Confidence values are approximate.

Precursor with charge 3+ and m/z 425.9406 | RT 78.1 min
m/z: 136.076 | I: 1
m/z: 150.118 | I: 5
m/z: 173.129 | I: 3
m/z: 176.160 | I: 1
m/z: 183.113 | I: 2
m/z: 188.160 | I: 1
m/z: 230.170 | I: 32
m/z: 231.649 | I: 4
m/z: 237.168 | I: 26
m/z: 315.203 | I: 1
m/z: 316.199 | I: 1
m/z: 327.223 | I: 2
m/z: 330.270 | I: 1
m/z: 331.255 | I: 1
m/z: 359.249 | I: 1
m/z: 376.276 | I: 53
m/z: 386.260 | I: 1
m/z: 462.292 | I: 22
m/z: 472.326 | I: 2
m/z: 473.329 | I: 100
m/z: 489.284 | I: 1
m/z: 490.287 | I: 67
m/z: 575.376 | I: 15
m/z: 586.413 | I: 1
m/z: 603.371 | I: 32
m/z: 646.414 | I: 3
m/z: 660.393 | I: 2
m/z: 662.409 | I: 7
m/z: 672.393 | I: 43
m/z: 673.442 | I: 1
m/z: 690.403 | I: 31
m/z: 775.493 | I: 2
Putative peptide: [TMT6plex]-PYISLPK[TMT6plex], probability 90%
Formula: C56[13C]8H104N10[15N]2O14; Matched intensity: 93%; Backbone bonds with an ion: 6 of 6
Annotation: 376.276 is y(1), 473.329 is y(2), 237.168 is y(2)++, 586.413 is y(3), 673.442 is y(4), 327.223 is b(1), 490.287 is b(2), 603.371 is b(3), 690.403 is b(4), 359.249 is y(1)-NH3, 672.393 is b(4)-H2O, 462.292 is a(2), 575.376 is a(3), 662.409 is a(4), 136.076 is Y immonium, 230.170 is cleaved tag

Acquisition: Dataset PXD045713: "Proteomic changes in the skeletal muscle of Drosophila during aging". Material from Drosophila melanogaster was analysed. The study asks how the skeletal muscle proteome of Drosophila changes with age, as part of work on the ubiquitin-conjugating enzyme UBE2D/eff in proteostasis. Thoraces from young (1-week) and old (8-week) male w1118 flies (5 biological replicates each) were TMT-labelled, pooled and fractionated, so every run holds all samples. Recorded for this sample: run type: fraction series; strain: w1118; material: thorax (skeletal muscle), male; mixed conditions: age 1 week and 8 weeks; fraction: 14. The digesting enzyme was trypsin. These are HCD spectra acquired on Orbitrap Fusion.